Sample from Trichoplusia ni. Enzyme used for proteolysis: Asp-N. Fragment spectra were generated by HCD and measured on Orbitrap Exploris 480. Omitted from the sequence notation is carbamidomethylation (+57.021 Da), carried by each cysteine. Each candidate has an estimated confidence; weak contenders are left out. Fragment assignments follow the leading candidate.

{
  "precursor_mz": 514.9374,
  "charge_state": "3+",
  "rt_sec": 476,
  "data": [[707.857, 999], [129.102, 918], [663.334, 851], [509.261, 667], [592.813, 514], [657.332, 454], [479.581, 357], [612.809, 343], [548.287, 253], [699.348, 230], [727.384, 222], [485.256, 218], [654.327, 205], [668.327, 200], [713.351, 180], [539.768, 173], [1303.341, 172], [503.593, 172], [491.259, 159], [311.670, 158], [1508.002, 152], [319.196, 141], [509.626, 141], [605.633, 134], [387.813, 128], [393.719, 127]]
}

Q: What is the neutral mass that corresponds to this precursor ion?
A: Subtract 1.00728 from the m/z and multiply the result by 3: 1541.790 Da.

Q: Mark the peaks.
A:
y3+ +TKA: 319.196
y10++: 592.813
y11++ +E: 657.332
y12++ +T: 707.857
b9++: 548.287
b10++ +E: 612.809
b11++ +T: 663.334
b12++ +K: 727.384
y12-NH3++: 699.348
b9-NH3++: 539.768
b11-H2O++: 654.327
precursor-NH3+++: 509.261

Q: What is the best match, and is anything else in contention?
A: KTEHRSERAETKA, 0.99

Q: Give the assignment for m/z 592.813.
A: Identity of m/z 592.813: y10++ - the last 10 residues (HRSERAETKA), charge 2+.

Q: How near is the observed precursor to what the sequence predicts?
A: The error is -0.4 ppm relative to the theoretical m/z of 514.9376.